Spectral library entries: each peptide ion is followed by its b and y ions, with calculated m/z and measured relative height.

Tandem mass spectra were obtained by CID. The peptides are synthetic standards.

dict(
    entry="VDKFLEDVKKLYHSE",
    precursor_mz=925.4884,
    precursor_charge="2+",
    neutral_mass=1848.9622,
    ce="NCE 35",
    data=[(343.20,2,"b3"),(372.15,9,"y3"),(424.21,1,"b7(2+)"),(490.27,11,"b4"),(502.28,1,"y8(2+)"),(535.21,8,"y4"),(601.84,1,"b10(2+)"),(603.35,11,"b5"),(624.32,1,"y10(2+)"),(648.30,13,"y5"),(658.38,9,"b11(2+)"),(680.86,5,"y11(2+)"),(732.39,17,"b6"),(739.92,3,"b12(2+)"),(754.39,9,"y12(2+)"),(776.39,27,"y6"),(808.45,100,"b13(2+)"),(818.44,98,"y13(2+)"),(847.42,25,"b7"),(851.96,60,"b14(2+)"),(875.95,12,"y14(2+)"),(904.49,23,"y7")]
)

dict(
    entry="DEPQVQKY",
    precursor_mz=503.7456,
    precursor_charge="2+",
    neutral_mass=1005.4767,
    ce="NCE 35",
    data=[(182.08,52,"y1"),(245.08,18,"b2"),(269.16,12,"y4(2+)"),(310.18,23,"y2"),(333.18,4,"y5(2+)"),(381.71,96,"y6(2+)"),(413.21,59,"b7(2+)"),(438.23,39,"y3"),(446.23,100,"y7(2+)"),(470.19,40,"b4"),(537.30,18,"y4"),(569.26,22,"b5"),(665.36,47,"y5"),(697.32,27,"b6"),(762.41,36,"y6"),(825.41,28,"b7"),(891.46,8,"y7")]
)

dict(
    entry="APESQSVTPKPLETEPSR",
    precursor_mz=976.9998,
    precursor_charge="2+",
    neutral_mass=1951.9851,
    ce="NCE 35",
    data=[(298.14,1,"b3"),(359.20,14,"y3"),(385.17,1,"b4"),(488.25,2,"y4"),(513.23,5,"b5"),(513.27,5,"b10(2+)"),(577.31,1,"y10(2+)"),(589.29,15,"y5"),(600.26,4,"b6"),(618.34,1,"b12(2+)"),(627.84,1,"y11(2+)"),(677.37,1,"y12(2+)"),(699.33,6,"b7"),(718.34,5,"y6"),(720.89,3,"y13(2+)"),(784.92,4,"y14(2+)"),(797.90,1,"b15(2+)"),(800.38,8,"b8"),(828.43,39,"y15(2+)"),(831.42,2,"y7"),(846.43,1,"b16(2+)"),(892.95,8,"y16(2+)"),(897.43,2,"b9"),(928.47,55,"y8"),(941.48,16,"y17(2+)"),(1025.53,6,"b10"),(1056.57,4,"y9"),(1122.58,1,"b11"),(1153.62,100,"y10"),(1235.66,3,"b12"),(1254.67,66,"y11"),(1353.74,14,"y12"),(1364.71,8,"b13"),(1440.77,17,"y13"),(1465.75,2,"b14"),(1568.83,1,"y14"),(1594.80,13,"b15"),(1655.86,2,"y15"),(1691.85,1,"b16"),(1778.88,1,"b17"),(1784.90,1,"y16")]
)

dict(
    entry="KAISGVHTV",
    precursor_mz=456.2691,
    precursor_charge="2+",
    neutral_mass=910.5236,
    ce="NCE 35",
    data=[(200.14,5,"b2"),(219.13,20,"y2"),(228.13,1,"y4(2+)"),(229.14,1,"b5(2+)"),(300.16,1,"y6(2+)"),(313.22,8,"b3"),(347.21,33,"b7(2+)"),(356.19,13,"y3"),(392.22,1,"y8(2+)"),(397.73,100,"b8(2+)"),(400.26,3,"b4"),(457.28,1,"b5"),(512.28,8,"y5"),(556.35,17,"b6"),(599.31,22,"y6"),(693.40,34,"b7"),(712.40,26,"y7"),(783.44,43,"y8"),(794.45,1,"b8")]
)

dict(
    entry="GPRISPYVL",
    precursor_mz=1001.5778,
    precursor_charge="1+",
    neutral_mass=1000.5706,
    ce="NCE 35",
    data=[(311.18,13,"b3"),(394.23,1,"y3"),(424.27,7,"b4"),(491.29,24,"y4"),(511.30,20,"b5"),(578.32,7,"y5"),(608.35,2,"b6"),(691.40,1,"y6"),(771.41,32,"b7"),(847.50,29,"y7"),(870.48,100,"b8"),(944.56,11,"y8")]
)

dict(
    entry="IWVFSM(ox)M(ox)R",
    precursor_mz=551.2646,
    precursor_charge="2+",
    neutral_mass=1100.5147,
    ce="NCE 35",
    data=[(175.12,1,"y1"),(278.61,1,"y4(2+)"),(300.17,61,"b2"),(322.15,2,"y2"),(352.15,1,"y5(2+)"),(399.24,24,"b3"),(401.68,6,"y6(2+)"),(469.19,6,"y3"),(494.72,16,"y7(2+)"),(546.31,1,"b4"),(556.22,7,"y4"),(633.34,2,"b5"),(703.29,61,"y5"),(780.37,1,"b6"),(802.36,100,"y6"),(927.41,1,"b7"),(988.44,2,"y7")]
)

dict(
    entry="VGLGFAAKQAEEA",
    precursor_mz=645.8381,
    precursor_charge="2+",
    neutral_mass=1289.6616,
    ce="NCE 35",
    data=[(219.10,3,"y2"),(270.18,1,"b3"),(327.20,2,"b4"),(338.17,1,"y6(2+)"),(348.14,3,"y3"),(409.21,1,"y8(2+)"),(419.18,2,"y4"),(436.75,1,"b9(2+)"),(472.27,2,"b10(2+)"),(474.27,9,"b5"),(482.74,1,"y9(2+)"),(511.25,1,"y10(2+)"),(536.79,18,"b11(2+)"),(545.31,11,"b6"),(547.24,3,"y5"),(567.79,6,"y11(2+)"),(596.30,2,"y12(2+)"),(601.31,100,"b12(2+)"),(616.35,14,"b7"),(675.33,12,"y6"),(744.44,6,"b8"),(746.37,17,"y7"),(817.41,20,"y8"),(872.50,7,"b9"),(943.54,19,"b10"),(964.47,6,"y9"),(1021.49,8,"y10"),(1072.58,38,"b11"),(1134.58,1,"y11"),(1191.60,1,"y12"),(1201.62,1,"b12")]
)

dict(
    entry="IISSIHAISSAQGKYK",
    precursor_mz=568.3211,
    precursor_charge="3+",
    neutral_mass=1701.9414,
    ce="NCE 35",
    data=[(227.18,100,"b2"),(248.15,1,"y4(2+)"),(310.18,9,"y2"),(312.18,2,"y5(2+)"),(314.21,10,"b3"),(326.19,1,"b6(2+)"),(347.70,5,"y6(2+)"),(391.21,8,"y7(2+)"),(401.24,7,"b4"),(418.26,4,"b8(2+)"),(434.73,9,"y8(2+)"),(438.27,7,"y3"),(491.27,8,"y9(2+)"),(495.29,18,"y4"),(505.29,11,"b10(2+)"),(514.32,12,"b5"),(526.79,19,"y10(2+)"),(540.81,83,"b11(2+)"),(595.32,71,"y11(2+)"),(604.84,9,"b12(2+)"),(623.35,14,"y5"),(633.35,5,"b13(2+)"),(651.38,6,"b6"),(651.86,36,"y12(2+)"),(694.39,11,"y6"),(695.38,98,"y13(2+)"),(697.39,10,"b14(2+)"),(778.93,10,"b15(2+)"),(781.42,6,"y7"),(835.50,4,"b8"),(868.45,19,"y8"),(922.54,3,"b9"),(981.54,6,"y9"),(1009.57,1,"b10"),(1052.57,3,"y10"),(1080.60,1,"b11"),(1189.63,1,"y11"),(1208.66,1,"b12")]
)